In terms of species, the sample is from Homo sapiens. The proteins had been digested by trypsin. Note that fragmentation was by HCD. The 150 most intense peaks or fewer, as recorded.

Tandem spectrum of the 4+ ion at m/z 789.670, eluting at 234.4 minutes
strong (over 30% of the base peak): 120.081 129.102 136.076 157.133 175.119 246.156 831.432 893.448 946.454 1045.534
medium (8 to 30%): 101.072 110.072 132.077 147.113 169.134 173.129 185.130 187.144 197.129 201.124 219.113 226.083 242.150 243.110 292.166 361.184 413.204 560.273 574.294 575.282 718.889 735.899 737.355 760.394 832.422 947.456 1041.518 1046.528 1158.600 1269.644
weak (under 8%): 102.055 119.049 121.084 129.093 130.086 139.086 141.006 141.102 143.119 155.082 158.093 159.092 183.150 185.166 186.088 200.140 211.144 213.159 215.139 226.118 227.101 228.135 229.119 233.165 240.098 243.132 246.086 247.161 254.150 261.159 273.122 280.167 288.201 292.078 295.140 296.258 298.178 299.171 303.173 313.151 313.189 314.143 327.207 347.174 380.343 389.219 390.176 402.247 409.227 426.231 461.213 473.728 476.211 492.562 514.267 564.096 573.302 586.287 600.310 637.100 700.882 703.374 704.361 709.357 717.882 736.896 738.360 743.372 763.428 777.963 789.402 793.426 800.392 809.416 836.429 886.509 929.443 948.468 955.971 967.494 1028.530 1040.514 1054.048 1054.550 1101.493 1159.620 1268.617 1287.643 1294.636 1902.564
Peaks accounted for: 175.12 [y1 +R]; 246.16 [y2 +A]; 361.18 [y3 +D]; 476.21 [y4 +D]; 575.28 [y5 +V]; 703.37 [y6 +K]; 760.39 [y7 +G]; 831.43 [y8 +A]; 946.45 [y9 +D]; 473.73 [y9++]; 1045.53 [y10 +V]; 1158.60 [y11 +L]; 185.13 [b2 +LA]; 299.17 [b3 +N]; 574.29 [b5 +QF]; 158.09 [y1-NH3]; 743.37 [y7-NH3]; 929.44 [y9-NH3]; 514.27 [y10-H2O++]; 1269.64 [y12-NH3]; 409.23 [b4-H2O]; 157.13 [a2]; 169.13 [int(PV-CO)]; 173.13 [int(VT-CO)]; 185.17 [int(LV-CO)]; 186.09 [int(AN)]; 197.13 [int(PV)]; 201.12 [int(VT)]; 213.16 [int(LV)]; 219.11 [int(FA)]; 233.17 [int(FL-CO)]; 242.15 [int(LQ)]; 243.11 [int(NQ)]; 261.16 [int(FL)]; 280.17 [int(PVT-H2O)]; 292.17 [int(YK)]; 298.18 [int(PVT)]; 347.17 [int(QFA)]; 389.22 [int(YKP)]; 390.18 [int(NQF)]; 413.20 [int(PVTD)]; 461.21 [int(ANQF)]; 560.27 [int(PVTDF)]; 101.07 [immonium Q]; 120.08 [immonium F]; 136.08 [immonium Y]; 121.08 [immonium F 13C]; 247.16 [y2 13C]; 947.46 [y9 13C]
Interpretation: LANQFAIYKPVTDFFLQLVDAGKVDDAR with an M+1 precursor
Estimated confidence: 50%
Other contenders: LANQFAIYKPVTDFFLQ(+0.98)LVDAGKVDDAR, 40%
A deamidated peptide is hard to tell from a heavier isotope of the unmodified one.
Measured neutral mass: 3154.651 Da (M+1 peak)